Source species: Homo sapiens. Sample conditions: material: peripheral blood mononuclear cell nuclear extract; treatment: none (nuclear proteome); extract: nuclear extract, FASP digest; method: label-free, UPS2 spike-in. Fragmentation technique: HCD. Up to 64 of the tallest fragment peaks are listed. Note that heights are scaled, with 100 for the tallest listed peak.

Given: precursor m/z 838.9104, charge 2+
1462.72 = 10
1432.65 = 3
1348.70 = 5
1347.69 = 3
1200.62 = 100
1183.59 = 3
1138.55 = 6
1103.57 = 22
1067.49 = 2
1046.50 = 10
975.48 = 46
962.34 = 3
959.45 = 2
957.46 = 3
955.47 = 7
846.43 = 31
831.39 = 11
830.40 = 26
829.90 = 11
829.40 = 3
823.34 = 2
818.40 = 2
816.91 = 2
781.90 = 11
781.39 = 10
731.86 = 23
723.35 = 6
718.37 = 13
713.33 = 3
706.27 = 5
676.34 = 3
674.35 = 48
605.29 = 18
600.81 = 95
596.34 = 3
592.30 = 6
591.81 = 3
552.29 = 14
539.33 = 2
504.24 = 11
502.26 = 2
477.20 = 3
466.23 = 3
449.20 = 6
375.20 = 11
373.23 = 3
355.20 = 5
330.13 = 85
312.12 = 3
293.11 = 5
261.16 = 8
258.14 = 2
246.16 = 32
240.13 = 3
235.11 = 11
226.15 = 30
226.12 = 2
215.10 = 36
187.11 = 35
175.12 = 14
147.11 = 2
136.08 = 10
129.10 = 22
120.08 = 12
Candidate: DVDFPKEQLTEEAR (almost certain)
Modified residues: none
Calculated monoisotopic mass: 1675.8053 Da
Precursor mass error: +0.5 ppm
Bond coverage: 13 of 13
From protein: DnaJ homolog subfamily B member 11 (DNAJB11, Q9UBS4)
Position in protein: 323-336
Measured neutral mass: 1675.806 Da
Fragment assignments: immonium F at 120.08 | y1 at 175.12 | a2 at 187.11 | b2 at 215.10 | internal PK at 226.15 | internal KE-H2O at 240.13 | y2 at 246.16 | internal KE at 258.14 | b3-H2O at 312.12 | b3 at 330.13 | internal PKE at 355.20 | internal FPK at 373.23 | y3 at 375.20 | a4 at 449.20 | b4 at 477.20 | y4 at 504.24 | y9(2+) at 552.29 | y10-H2O(2+) at 591.81 | y10-NH3(2+) at 592.30 | internal PKEQL at 596.34 | y10(2+) at 600.81 | y5 at 605.29 | y11(2+) at 674.35 | y6 at 718.37 | y12-NH3(2+) at 723.35 | y12(2+) at 731.86 | y13(2+) at 781.39 | y13(2+) 13C at 781.90 | y7-NH3 at 829.40 | parent-H2O(2+) at 829.90 | parent-NH3(2+) at 830.40 | b7 at 831.39 | y7 at 846.43 | y8-H2O at 957.46 | b8 at 959.45 | y8 at 975.48 | y9 at 1103.57 | y10-NH3 at 1183.59 | y10 at 1200.62 | y11 at 1347.69 | y11 13C at 1348.70 | y12 at 1462.72